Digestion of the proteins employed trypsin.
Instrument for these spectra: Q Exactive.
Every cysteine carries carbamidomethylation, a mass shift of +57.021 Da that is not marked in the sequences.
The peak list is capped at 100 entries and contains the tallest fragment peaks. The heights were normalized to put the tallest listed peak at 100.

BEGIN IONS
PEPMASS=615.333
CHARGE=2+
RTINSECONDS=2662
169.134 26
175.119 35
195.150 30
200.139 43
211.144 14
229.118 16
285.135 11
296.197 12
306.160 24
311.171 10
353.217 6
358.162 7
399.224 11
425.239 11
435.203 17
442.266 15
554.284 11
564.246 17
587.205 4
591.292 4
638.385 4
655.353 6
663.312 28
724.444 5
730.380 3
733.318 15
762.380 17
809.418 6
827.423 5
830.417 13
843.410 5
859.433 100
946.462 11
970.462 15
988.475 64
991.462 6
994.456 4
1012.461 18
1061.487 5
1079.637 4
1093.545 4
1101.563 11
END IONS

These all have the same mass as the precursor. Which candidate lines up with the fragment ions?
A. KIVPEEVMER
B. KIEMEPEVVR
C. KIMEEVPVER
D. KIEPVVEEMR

Final answer: D, KIEPVVEEMR. Series b and y, matched ions: 5 for A, 4 for B, 5 for C and 9 for D.

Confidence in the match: 99%
Fragment assignments: 859.433 (y7), 988.475 (y8), 175.119 (y1), 663.312 (y5), 306.160 (y2), 435.203 (y3), 762.380 (y6), 564.246 (y4), 229.118 (internal-VE), 970.462 (y8-H2O), 296.197 (internal-PVV), 425.239 (internal-EPVV), 554.284 (internal-PVVEE), 1101.563 (y9), 358.162 (internal-VEE), 353.217 (b3-H2O)